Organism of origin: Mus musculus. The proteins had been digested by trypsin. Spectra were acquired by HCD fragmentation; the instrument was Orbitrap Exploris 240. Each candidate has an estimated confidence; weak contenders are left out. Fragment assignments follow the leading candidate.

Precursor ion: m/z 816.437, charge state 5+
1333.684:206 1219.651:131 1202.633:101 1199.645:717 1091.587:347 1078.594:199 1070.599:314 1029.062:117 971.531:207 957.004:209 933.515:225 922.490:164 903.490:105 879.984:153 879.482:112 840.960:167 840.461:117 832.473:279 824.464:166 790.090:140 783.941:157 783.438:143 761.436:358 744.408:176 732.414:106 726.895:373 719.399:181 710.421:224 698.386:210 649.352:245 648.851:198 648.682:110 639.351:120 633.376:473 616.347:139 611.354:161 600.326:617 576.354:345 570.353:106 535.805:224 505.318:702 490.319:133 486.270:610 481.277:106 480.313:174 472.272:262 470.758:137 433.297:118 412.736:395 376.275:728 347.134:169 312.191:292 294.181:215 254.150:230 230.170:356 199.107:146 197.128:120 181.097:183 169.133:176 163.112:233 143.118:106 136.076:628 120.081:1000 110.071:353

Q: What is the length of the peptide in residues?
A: The peptide is 32 residues long.

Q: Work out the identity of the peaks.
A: 376.275 y(1), 505.318 y(2), 633.376 y(3), 761.436 y(4), 832.473 y(5), 933.515 y(6), 1091.587 y(8), 1219.651 y(9), 1333.684 y(10), 879.482 y(14)^2+, 480.313 b(2), 611.354 b(3), 710.421 b(4), 824.464 b(5), 412.736 b(5)^2+, 971.531 b(6), 486.270 b(6)^2+, 1070.599 b(7), 535.805 b(7)^2+, 1199.645 b(8), 600.326 b(8)^2+, 648.851 b(9)^2+, 698.386 b(10)^2+, 726.895 b(11)^2+, 783.438 b(12)^2+, 840.461 b(13)^2+, 616.347 y(3)-NH3, 744.408 y(4)-NH3, 169.133 PV-CO internal, 181.097 PT-H2O internal, 197.128 PV internal, 199.107 PT internal, 254.150 PVG internal, 294.181 IPT-H2O internal, 312.191 IPT internal, 481.277 PVGLN internal, 110.071 immonium H, 120.081 immonium F, 136.076 immonium Y, 230.170 whole tag, 649.352 b(9)^2+ 13C, 783.941 b(12)^2+ 13C, 840.960 b(13)^2+ 13C, 879.984 y(14)^2+ 13C

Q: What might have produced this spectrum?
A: [TMT6plex]-LHMVNFVEPVGLNYSMFIPTLLNQGTTAQQEK[TMT6plex] - confident, 99%